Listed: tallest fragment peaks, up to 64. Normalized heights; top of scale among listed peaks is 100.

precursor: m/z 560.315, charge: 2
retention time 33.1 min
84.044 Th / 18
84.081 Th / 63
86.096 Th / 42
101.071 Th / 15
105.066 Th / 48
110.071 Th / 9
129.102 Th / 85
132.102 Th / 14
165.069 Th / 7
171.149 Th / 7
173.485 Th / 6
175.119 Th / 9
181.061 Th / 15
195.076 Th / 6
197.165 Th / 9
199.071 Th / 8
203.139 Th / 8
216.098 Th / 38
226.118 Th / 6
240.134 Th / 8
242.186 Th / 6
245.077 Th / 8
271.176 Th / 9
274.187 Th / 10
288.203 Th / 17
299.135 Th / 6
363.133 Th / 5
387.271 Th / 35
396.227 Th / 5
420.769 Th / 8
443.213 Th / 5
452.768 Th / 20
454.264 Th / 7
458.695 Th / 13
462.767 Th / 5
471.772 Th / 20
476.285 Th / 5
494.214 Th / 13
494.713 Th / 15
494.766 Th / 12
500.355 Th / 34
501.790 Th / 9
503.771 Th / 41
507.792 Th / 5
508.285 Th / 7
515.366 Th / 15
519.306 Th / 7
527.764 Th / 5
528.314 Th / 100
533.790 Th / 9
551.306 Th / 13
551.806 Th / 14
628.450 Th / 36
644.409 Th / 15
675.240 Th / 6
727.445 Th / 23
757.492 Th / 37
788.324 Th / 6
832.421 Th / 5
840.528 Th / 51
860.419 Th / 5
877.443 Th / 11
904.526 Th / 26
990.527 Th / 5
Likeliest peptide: SQM[Oxidation]EKIVRI (99%)
Modifications: oxidation on M3
Molecular formula: C47H86N14O15S
Explained intensity: 56%
Bond coverage: 7 of 8
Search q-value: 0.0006
From protein: Aspartate aminotransferase, cytoplasmic (GOT1, P17174)
Location: 286-294
Taxon: Homo sapiens
Observed mass: 1118.615 Da
Order taken from the database: S1-Q2
Peak identities:
precursor-CH4SO++ 528.314
Imm-K-NH3 84.081
y7-CH4SO 840.528
Imm-L/I 86.096
b2 216.098
y6 757.492
y5 628.450
y3 387.271
y4 500.355
y7 904.526
y7++ 452.768
Imm-E-H2O 84.044
y2 288.203
Imm-Q 101.071
y1 132.102
precursor-H2O++ 13C 551.806
precursor-H2O++ 551.306
b8++ 494.766
y2-NH3 271.176
b2-NH3 199.071
y7-CH4SO++ 420.769
y8-NH3++ 508.285
b3-CH4SO 299.135
y8-H2O++ 507.792
b7 832.421
b3 363.133

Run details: Sample species: Homo sapiens. Experimental condition: run type: fraction series; strain: SK-N-MC expressing HLA-A*02:01; material: cells; health: Ewing sarcoma; treatment: interferon gamma; dose: 100 IU/mL; time: 24 h; extract: HLA class I peptides (bb7.2 immunoprecipitation); fraction: 9. Was there a digestion step? No, the peptides were measured without protease treatment. Which instrument and fragmentation? Orbitrap Fusion and HCD.